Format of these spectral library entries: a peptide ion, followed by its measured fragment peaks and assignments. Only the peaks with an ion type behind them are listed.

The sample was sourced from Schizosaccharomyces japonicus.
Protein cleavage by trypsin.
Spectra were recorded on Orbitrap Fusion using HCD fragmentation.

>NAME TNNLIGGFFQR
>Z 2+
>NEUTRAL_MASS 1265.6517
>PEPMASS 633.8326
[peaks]
{216.10, 12} <b2>
{330.14, 17} <b3>
{415.23, 7} <a4>
{426.20, 5} <b4-NH3>
{443.23, 21} <b4>
{450.25, 5} <y3>
{654.34, 12} <y5>
{711.36, 100} <y6>
{824.44, 76} <y7>
{937.53, 12} <y8>
{1051.57, 19} <y9>
Match probability: 99%

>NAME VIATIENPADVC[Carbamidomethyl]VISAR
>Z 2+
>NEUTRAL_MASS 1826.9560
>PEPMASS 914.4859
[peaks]
{175.12, 2} <y1>
{185.16, 6} <a2>
{213.16, 8} <b2>
{284.20, 5} <b3>
{333.19, 8} <y3>
{367.23, 17} <b4-H2O>
{385.24, 13} <b4>
{415.22, 2} <internal ATIE>
{446.27, 5} <y4>
{458.22, 3} <internal TIEN>
{480.32, 9} <b5-H2O>
{544.28, 5} <y10²⁺>
{609.36, 5} <b6-H2O>
{627.37, 3} <b6>
{705.37, 18} <y6>
{724.39, 4} <b7-NH3>
{741.41, 7} <b7>
{804.44, 17} <y7>
{905.49, 4} <prec-H2O²⁺>
{919.47, 11} <y8>
{990.50, 7} <y9>
{1087.56, 100} <y10>
{1201.60, 33} <y11>
{1330.64, 31} <y12>
Match probability: 99%

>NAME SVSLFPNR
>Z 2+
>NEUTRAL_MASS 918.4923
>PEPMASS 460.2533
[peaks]
{120.08, 1} <imm. F>
{159.11, 39} <a2>
{173.13, 5} <internal SL-CO>
{175.12, 3} <y1>
{187.11, 12} <b2>
{201.12, 3} <internal SL>
{256.13, 4} <b3-H2O>
{274.14, 4} <b3>
{369.19, 6} <y3-NH3>
{386.21, 25} <y3>
{533.28, 33} <y4>
{646.37, 29} <y5>
{716.38, 3} <y6-NH3>
{733.40, 100} <y6>
Match probability: 99%

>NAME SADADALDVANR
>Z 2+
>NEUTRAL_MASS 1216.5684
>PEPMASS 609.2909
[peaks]
{131.08, 18} <a2>
{159.08, 19} <b2>
{175.12, 19} <y1>
{274.10, 46} <b3>
{345.14, 19} <b4>
{459.27, 35} <y4>
{531.20, 21} <b6>
{574.29, 83} <y5>
{687.38, 100} <y6>
{758.42, 72} <y7>
{873.44, 100} <y8>
{944.47, 45} <y9>
{1059.50, 51} <y10>
Match probability: 99%